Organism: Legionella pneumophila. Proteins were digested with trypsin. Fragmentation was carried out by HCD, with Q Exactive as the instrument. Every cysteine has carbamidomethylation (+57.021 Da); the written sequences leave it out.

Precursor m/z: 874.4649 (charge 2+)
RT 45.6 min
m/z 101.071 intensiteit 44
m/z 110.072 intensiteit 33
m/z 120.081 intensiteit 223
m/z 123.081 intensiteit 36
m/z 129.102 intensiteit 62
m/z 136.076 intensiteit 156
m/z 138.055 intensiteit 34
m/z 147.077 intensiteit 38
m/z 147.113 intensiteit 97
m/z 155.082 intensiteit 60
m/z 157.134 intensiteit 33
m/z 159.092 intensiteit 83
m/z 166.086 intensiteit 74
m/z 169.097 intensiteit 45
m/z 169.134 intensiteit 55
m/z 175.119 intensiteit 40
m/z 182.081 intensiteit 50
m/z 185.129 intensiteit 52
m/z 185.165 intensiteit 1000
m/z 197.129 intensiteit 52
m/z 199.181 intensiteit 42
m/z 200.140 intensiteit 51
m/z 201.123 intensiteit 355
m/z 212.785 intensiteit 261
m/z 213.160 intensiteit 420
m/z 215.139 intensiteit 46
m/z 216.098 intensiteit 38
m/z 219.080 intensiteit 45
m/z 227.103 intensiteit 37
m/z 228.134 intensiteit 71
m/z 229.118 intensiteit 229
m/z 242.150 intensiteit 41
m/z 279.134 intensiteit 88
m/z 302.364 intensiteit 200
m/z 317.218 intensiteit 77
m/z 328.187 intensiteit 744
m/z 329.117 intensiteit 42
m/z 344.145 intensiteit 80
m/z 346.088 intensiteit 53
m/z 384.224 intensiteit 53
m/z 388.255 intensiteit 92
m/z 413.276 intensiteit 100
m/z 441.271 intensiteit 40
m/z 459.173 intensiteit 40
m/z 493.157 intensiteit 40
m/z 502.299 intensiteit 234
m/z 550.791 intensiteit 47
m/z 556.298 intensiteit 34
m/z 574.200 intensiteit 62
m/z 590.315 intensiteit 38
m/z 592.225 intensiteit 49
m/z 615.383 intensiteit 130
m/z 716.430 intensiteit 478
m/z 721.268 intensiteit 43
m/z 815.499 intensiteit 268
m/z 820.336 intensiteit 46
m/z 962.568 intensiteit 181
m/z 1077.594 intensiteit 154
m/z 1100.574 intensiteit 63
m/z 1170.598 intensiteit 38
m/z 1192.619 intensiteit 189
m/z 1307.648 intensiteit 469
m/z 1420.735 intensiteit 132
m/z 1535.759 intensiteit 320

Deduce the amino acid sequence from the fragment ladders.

The precursor m/z of 874.4649 at charge 2+ translates to a neutral mass of 1746.915 Da.

The y ions, taken from the C-terminus, build up from water plus a proton (19.018):
y1 147.113: +128.095 = K
y3 317.218: +170.105 = a gap, perhaps A + V, or G + L/I
y4 388.255: +71.037 = A
y5 502.299: +114.044 = N
y6 615.383: +113.084 = L/I
y7 716.430: +101.047 = T
y8 815.499: +99.069 = V
y9 962.568: +147.069 = F
y10 1077.594: +115.026 = D
y11 1192.619: +115.025 = D
y12 1307.648: +115.029 = D
y13 1420.735: +113.087 = L/I
y14 1535.759: +115.024 = D
How far from the last y ion to MH+? 212.16 = a gap, perhaps L/I + V

b series from the N-terminal end, starting value H+ (1.007):
b2 213.160: +212.153 = a gap, perhaps L/I + V
b3 328.187: +115.027 = D
b4 441.271: +113.084 = L/I
b5 556.298: +115.027 = D

These steps get as far as [gap 212.153]DLDDDFVTLNA[gap 170.105]K, leaving the gaps open. Leu and Ile weigh the same, so both are written L.

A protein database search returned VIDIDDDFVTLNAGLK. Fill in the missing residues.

VI weighs 212.152, for the gap of 212.153.
GL weighs 170.106, for the gap of 170.105.
Its calculated mass is 1746.904 Da, and the precursor gives 1746.915.

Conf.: 0.99
Assigned peaks: Imm-F = 120.081 | y1-H2O = 129.102 | y1 = 147.113 | a2 = 185.165 | internal TL-H2O = 197.129 | internal LN-CO = 200.140 | internal VT = 201.123 | b2 = 213.160 | internal TL = 215.139 | internal LN = 228.134 | internal ID = 229.118 | internal AGL = 242.150 | y3 = 317.218 | b3 = 328.187 | internal DID = 344.145 | internal DDD = 346.088 | y4 = 388.255 | a4 = 413.276 | b4 = 441.271 | internal DIDD = 459.173 | internal DDDF = 493.157 | y5 = 502.299 | b5 = 556.298 | y6 = 615.383 | y7 = 716.430 | y8 = 815.499 | y9 = 962.568 | y10 = 1077.594 | y11 = 1192.619 | y12 = 1307.648 | y13 = 1420.735 | y14 = 1535.759